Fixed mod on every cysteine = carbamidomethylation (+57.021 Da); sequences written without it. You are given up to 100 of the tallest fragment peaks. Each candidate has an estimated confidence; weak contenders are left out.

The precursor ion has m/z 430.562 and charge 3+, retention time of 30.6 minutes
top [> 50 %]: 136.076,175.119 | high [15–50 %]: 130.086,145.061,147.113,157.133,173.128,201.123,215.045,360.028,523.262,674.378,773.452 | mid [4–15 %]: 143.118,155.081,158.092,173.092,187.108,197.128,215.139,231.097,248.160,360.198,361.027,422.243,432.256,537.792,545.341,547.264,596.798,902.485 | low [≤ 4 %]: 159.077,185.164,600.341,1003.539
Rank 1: SGAATEVELKER [secure]
Elemental formula: C53H92N16O21 | Theoretical neutral mass: 1288.6623 Da | Bond coverage: 9 of 11 | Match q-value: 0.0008 | Residues the ladder does not order: S1-G2, K10-E11
Ion assignments: b2 145.061, y1-NH3 158.092, y1 175.119, y3 432.256, y9++ 537.792, y4 545.341, y5 674.378, y6 773.452, y7 902.485, y8 1003.539

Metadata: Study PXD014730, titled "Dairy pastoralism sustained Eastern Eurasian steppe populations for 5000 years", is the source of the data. Ancient dental calculus from individuals at archaeological sites in the Eastern Eurasian steppe was analysed by shotgun proteomics to detect dietary milk proteins. The aim was to date the onset of ruminant and horse dairying across about 5000 years. Conditions of this sample: organism: Homo sapiens (ancient); material: dental calculus; extract: demineralized, SP3 protein extraction. The proteins were cleaved with trypsin. Instrument used: Q Exactive.